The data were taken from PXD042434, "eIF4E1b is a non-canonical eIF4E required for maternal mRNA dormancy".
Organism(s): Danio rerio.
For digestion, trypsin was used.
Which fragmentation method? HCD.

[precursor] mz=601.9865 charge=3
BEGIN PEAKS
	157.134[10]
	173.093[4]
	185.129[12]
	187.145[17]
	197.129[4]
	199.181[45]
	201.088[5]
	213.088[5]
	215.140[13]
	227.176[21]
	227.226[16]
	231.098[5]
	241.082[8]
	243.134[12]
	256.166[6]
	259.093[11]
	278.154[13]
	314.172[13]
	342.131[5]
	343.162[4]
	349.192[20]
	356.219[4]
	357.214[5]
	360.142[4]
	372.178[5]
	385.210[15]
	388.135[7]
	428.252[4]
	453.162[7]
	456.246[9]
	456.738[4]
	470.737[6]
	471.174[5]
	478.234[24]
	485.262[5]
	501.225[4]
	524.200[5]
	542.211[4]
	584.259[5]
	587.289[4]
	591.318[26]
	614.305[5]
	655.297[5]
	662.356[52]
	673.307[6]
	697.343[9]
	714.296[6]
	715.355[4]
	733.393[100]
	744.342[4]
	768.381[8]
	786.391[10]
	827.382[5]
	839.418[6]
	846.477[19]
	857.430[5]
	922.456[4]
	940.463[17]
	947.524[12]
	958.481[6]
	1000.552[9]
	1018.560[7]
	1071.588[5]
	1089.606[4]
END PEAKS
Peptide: LLEEETAATIAAIEAMK
How sure: 0.99
Molecular formula: C78H134N18O28S
Theoretical neutral mass: 1802.9336 Da
Matched intensity: 85%
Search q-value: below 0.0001
Taxon: Danio rerio
Measured neutral mass: 1802.938 Da
Stretches of unproven order: M16-K17
Peak labels: y2 278.154; y3 349.192; y4 478.234; y5 591.318; y6 662.356; y7 733.393; y8 846.477; y9 947.524; y10 1018.560; y11 1089.606; b2 227.176; b3 356.219; b4 485.262; b5 614.305; b6 715.355; b7 786.391; b8 857.430; b9 958.481; y10-H2O 1000.552; y11-H2O 1071.588; b6-H2O 697.343; b7-H2O 768.381; b8-H2O 839.418; b9-H2O 940.463; a2 199.181; int IA-CO 157.134; int TA 173.093; int IA 185.129; int TI-CO 187.145; int TI-H2O 197.129; int EA 201.088; int ET-H2O 213.088; int TI 215.140; int ET 231.098; int EE-H2O 241.082; int LE 243.134; int IAA 256.166; int EE 259.093; int AIE 314.172; int EET-H2O 342.131; int AATI 357.214; int EET 360.142; int LEE 372.178; int AAIE 385.210; int EEE 388.135